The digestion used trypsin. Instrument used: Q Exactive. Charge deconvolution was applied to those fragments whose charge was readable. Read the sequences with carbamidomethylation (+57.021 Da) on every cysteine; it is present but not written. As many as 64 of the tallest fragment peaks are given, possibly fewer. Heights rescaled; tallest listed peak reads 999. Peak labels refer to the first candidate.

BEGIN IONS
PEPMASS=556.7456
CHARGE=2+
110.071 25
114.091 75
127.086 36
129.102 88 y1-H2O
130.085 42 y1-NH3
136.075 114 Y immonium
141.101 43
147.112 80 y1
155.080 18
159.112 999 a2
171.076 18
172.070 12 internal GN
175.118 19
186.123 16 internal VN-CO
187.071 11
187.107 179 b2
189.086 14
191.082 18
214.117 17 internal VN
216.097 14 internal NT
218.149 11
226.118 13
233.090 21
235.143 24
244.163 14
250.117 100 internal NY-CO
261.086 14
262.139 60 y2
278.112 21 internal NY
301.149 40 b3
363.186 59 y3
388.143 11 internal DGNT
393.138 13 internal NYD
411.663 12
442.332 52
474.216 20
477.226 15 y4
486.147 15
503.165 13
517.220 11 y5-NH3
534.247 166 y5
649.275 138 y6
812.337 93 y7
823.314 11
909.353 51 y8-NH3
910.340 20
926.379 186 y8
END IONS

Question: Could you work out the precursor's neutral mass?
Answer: 1111.477 Da, where the mass equals 2 times (m/z − 1.00728).

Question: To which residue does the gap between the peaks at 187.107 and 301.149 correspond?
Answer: The gap amounts to 114.042; the matching residue is asparagine (N) at residue mass 114.043.

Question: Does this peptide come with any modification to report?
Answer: No modifications to list.

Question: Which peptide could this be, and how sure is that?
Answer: SVNYDGNTDK
Est. probability: 99%

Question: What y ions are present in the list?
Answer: y1, y2, y3, y4, y5, y6, y7 and y8.

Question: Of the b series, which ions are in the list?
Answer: b2 and b3.

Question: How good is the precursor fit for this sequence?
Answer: The deviation from the calculated m/z of 556.7464 is -1.4 ppm.